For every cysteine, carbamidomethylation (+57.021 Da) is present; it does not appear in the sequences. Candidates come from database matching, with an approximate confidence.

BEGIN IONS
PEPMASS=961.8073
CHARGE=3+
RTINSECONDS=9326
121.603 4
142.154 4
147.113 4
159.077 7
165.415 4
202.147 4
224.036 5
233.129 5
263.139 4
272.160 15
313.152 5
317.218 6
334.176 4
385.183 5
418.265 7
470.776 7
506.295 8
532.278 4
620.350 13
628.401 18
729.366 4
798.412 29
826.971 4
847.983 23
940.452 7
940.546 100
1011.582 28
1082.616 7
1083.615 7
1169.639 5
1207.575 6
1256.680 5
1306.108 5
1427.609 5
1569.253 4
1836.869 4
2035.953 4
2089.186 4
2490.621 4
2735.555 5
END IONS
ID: SALPYSSFSSDQGLGESSAAPSQPITAVK picked at isotope +1 (90%)
Modified residues: none
Calculated mass: 2881.3981 Da
Intensity explained: 67%
Cleavages seen: 12 of 28
From protein: YLP motif-containing protein 1 (YLPM1, P49750)
Protein positions: 707-735
Organism: Homo sapiens
Neutral mass: 2882.400 Da (M+1 peak)
Order not shown by the fragments: S1-A2, P4-Y5, S6-E16, P21-Q23, P24-I25, A27-V28
Matched peaks:
- y1, 147.113
- b2, 159.077
- b3, 272.160
- int. PSQ, 313.152
- y3, 317.218
- y4, 418.265
- y9++, 470.776
- y10++, 506.295
- b5, 532.278
- y6, 628.401
- y17-NH3++, 798.412
- y9, 940.546
- y10, 1011.582
- y11, 1082.616
- y11 isotope, 1083.615
- y12, 1169.639
- y13, 1256.680

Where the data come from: Sample origin: Homo sapiens. Recorded for this sample: material: cells; strain: 143B.TK- and its rho0 derivative (mixed); method: SILAC labelling, Q Exactive; silac mix: rho0 cells versus parental 143B.TK- cells. Cleaved with trypsin. Fragmentation: HCD.